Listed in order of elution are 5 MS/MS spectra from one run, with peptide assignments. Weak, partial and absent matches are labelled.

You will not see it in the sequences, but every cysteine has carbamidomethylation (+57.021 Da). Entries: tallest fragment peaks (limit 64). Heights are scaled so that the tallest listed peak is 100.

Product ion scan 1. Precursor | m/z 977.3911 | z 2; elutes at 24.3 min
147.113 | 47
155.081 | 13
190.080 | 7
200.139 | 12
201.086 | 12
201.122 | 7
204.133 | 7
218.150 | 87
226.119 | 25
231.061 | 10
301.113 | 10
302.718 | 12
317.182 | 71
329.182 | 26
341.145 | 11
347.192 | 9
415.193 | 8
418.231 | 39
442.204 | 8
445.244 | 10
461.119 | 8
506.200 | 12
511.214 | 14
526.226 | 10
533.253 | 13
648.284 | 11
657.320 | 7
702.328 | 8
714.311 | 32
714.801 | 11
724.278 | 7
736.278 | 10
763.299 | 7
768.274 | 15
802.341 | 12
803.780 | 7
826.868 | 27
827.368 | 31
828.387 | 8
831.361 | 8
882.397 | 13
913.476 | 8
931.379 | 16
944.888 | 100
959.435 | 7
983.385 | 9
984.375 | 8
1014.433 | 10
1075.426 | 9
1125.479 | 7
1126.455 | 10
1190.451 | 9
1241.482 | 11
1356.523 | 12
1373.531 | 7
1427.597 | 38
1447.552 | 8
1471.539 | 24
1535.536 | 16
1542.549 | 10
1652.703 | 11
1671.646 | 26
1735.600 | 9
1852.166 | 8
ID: M[+15.9949]SDRPVEDEDDDDAEAK picked at isotope +1
Estimated confidence: confident, 99%
Lower-ranked matches: nothing close
Peaks accounted for:
147.113,y1
200.139,y2-H2O
201.122,y2-NH3
218.150,y2
329.182,y3-H2O
347.192,y3
418.231,y4
442.204,b4-CH4SO
506.200,b4
533.253,y5
648.284,y6
702.328,b6
724.278,y13++
763.299,y7
768.274,b13++
802.341,y14++
803.780,b14++
831.361,b7
944.888,precursor-CH4SO++
1075.426,b9
1126.455,b10-CH4SO
1190.451,b10
1241.482,b11-CH4SO
1447.552,y13
1471.539,b13-CH4SO
1535.536,b13
1735.600,b15

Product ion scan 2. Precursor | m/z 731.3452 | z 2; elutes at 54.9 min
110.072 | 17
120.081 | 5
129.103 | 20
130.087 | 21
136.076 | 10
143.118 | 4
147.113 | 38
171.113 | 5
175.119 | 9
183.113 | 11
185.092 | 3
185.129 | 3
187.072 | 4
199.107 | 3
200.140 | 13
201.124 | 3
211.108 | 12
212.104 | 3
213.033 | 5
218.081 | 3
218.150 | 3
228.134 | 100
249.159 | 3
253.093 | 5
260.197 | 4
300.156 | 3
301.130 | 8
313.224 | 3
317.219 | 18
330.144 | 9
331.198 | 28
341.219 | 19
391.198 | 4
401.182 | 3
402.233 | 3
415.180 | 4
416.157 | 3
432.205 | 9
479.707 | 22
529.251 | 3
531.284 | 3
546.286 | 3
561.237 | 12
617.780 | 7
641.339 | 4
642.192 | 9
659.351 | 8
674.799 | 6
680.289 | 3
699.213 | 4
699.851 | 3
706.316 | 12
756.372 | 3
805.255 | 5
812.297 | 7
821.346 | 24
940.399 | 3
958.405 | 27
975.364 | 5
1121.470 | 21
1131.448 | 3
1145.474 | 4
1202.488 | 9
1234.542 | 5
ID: LNIYHDCNDGIK
Estimated confidence: confident, 99%
Lower-ranked matches: nothing close
Peaks accounted for:
110.072,imm. H
129.103,y1-H2O
130.087,y1-NH3
136.076,imm. Y
143.118,internal-GI-CO
147.113,y1
171.113,internal-GI
200.140,a2
211.108,b2-NH3
228.134,b2
253.093,internal-HD
260.197,y2
301.130,internal-YH
313.224,a3
317.219,y3
341.219,b3
391.198,internal-NIY
416.157,internal-YHD
479.707,y8++
546.286,y5
561.237,y9++
617.780,y10++
641.339,b5
674.799,y11++
706.316,y6
756.372,b6
821.346,y7
940.399,y8-H2O
958.405,y8
1121.470,y9
1145.474,b9
1202.488,b10
1234.542,y10

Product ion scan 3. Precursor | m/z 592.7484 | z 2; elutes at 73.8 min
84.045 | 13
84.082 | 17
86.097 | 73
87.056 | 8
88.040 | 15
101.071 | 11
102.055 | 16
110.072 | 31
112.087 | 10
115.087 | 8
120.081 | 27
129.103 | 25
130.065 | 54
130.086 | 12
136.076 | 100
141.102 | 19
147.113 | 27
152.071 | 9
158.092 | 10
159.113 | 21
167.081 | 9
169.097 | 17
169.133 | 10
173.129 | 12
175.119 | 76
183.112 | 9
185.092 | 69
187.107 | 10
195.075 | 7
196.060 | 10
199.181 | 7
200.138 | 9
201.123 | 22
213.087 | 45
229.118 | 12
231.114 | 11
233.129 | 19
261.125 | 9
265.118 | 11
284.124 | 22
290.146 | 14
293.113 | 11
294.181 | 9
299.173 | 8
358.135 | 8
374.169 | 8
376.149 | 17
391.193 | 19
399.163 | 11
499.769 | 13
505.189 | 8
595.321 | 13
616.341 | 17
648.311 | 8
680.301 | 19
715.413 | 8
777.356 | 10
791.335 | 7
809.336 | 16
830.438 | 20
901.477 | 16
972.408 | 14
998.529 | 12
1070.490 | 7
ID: DPYEAW[+31.9898]TDR
Estimated confidence: fairly confident, 85%
Lower-ranked matches: something else [doubtful, 15%]
Peaks accounted for:
84.045,imm. E-H2O
88.040,a1
102.055,imm. E
112.087,imm. R-NH3
136.076,imm. Y
158.092,y1-NH3
175.119,y1
185.092,a2
195.075,b2-H2O
213.087,b2
290.146,y2
374.169,y3-NH3
376.149,b3
391.193,y3
505.189,b4
680.301,y5
791.335,y6-H2O
809.336,y6
972.408,y7

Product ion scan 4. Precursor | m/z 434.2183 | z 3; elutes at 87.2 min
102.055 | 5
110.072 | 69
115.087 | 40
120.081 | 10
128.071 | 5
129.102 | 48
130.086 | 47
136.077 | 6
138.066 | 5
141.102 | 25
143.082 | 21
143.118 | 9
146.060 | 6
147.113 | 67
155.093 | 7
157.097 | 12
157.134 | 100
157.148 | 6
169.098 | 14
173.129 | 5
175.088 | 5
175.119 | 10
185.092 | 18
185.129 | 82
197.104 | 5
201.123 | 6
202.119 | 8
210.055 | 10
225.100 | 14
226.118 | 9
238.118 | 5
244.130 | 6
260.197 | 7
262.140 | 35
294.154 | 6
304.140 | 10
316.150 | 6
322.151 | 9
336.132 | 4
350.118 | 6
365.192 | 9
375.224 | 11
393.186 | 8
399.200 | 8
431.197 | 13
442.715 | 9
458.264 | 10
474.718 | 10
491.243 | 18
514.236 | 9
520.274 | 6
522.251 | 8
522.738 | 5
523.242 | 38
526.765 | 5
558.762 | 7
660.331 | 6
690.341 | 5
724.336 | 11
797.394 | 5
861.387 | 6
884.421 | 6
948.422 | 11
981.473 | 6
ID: LAAPSHW[+15.9949]M[+15.9949]LDK
Estimated confidence: leaning, 75%
Lower-ranked matches: something else [doubtful, 25%]
Peaks accounted for:
110.072,imm. H
115.087,internal-AA-CO
129.102,y1-H2O
130.086,y1-NH3
141.102,internal-AP-CO
143.082,internal-AA
147.113,y1
157.097,internal-PS-CO
157.134,a2
169.098,internal-AP
185.092,internal-PS
185.129,b2
197.104,internal-SH-CO
225.100,internal-SH
244.130,y2-H2O
262.140,y2
304.140,internal-PSH-H2O
322.151,internal-PSH
350.118,internal-W[+15.9949]M[+15.9949]
375.224,y3
393.186,internal-APSH
399.200,y6-CH4SO++
431.197,y6++
442.715,y7-CH4SO++
458.264,y4-CH4SO
474.718,y7++
491.243,y8-CH4SO++
514.236,y8-H2O++
523.242,y8++
526.765,y9-CH4SO++
558.762,y9++
660.331,y5-CH4SO
724.336,y5
797.394,y6-CH4SO
861.387,y6
884.421,y7-CH4SO
948.422,y7
981.473,y8-CH4SO

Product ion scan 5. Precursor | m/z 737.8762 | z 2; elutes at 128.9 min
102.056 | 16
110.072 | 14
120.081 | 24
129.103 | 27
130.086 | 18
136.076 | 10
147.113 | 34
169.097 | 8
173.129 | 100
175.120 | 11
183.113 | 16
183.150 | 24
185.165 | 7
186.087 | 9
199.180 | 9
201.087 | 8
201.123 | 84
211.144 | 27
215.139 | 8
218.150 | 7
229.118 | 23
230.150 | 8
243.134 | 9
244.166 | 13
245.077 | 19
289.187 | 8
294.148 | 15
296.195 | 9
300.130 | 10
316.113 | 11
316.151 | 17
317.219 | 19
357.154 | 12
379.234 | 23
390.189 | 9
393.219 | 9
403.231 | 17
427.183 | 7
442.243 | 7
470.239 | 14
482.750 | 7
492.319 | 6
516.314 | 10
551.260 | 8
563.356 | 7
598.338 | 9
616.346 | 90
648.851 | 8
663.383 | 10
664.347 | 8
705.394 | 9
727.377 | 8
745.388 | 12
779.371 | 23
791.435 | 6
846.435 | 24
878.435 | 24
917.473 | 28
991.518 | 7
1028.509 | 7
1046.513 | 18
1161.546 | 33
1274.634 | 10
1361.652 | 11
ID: ISLDEATEPW[+15.9949]GIK
Estimated confidence: tentative, 55%
Lower-ranked matches: ISLDEATEP[+15.9949]WGIK [doubtful, 20%]; something else [doubtful, 25%]
Too few site-determining ions to place the modification firmly.
Peaks accounted for, assuming the first:
102.056,imm. E
129.103,y1-H2O
130.086,y1-NH3
147.113,y1
173.129,a2
183.113,b2-H2O
201.087,internal-EA
201.123,b2
229.118,internal-LD
245.077,internal-DE
296.195,b3-H2O
316.113,internal-DEA
316.151,internal-SLD
317.219,y3
357.154,internal-PW[+15.9949]G
470.239,internal-PW[+15.9949]GI
616.346,y5
727.377,y6-H2O
745.388,y6
846.435,y7
917.473,y8
1028.509,y9-H2O
1046.513,y9
1161.546,y10
1274.634,y11
1361.652,y12

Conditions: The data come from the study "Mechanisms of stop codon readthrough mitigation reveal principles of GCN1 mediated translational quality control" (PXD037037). The study's record names Caenorhabditis elegans and Homo sapiens. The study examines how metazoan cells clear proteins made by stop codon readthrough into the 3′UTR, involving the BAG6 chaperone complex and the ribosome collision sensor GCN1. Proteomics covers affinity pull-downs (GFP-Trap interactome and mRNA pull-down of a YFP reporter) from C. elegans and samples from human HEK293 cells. Cleaved with trypsin. Recorded with HCD fragmentation (instrument: Q Exactive HF).